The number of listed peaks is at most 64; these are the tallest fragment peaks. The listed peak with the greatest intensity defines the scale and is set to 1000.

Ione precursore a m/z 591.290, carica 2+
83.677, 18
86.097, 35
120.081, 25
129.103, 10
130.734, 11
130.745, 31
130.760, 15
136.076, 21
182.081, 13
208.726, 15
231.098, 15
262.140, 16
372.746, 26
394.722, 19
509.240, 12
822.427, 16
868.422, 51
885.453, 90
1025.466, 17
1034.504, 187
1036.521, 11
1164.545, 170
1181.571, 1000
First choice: RETNIRDMF
Confidence: 90%
Modified residues: none
Elemental formula: C49H80N16O16S
Monoisotopic mass: 1180.5659 Da
Bond coverage: 2 of 8
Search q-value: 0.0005
Protein: Protein sel-1 homolog 1 (SEL1L, Q9UBV2)
Protein positions: 722-730
Observed mass: 1180.565 Da
Stretches of unproven order: E2-D7, M8-F9
Assigned peaks: precursor = 1181.571, b7 = 885.453, b7-NH3 = 868.422, immonium L/I = 86.097, immonium F = 120.081, y8 = 1025.466

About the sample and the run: Taxon: Homo sapiens. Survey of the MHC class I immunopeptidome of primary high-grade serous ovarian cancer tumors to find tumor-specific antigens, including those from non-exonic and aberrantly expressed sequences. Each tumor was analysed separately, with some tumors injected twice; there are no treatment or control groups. Conditions of this sample: material: ovarian tumor tissue; clinical group: high-grade serous ovarian carcinoma; extract: MHC class I immunoprecipitated peptides (W6/32). The peptides went into the measurement without being digested by a protease. Instrument | Q Exactive HF.